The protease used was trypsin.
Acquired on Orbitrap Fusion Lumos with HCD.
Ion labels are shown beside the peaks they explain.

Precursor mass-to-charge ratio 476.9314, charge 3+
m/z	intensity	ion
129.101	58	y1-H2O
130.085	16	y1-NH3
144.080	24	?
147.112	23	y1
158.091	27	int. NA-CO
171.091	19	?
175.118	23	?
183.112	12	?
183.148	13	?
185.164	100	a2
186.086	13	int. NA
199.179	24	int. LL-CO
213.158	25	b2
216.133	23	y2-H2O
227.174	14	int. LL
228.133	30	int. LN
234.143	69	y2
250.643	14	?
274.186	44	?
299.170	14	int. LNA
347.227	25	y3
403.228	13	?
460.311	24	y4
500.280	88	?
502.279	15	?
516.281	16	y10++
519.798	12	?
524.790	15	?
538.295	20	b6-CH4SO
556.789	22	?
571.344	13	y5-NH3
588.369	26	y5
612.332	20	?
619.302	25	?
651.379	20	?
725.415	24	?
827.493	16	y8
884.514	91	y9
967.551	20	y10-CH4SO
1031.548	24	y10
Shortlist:
  VLNAM(+15.99)GT(-18.01)GVQLLSK	probable
Error: -5.8 ppm; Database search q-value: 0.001; Neutral mass: 1427.772 Da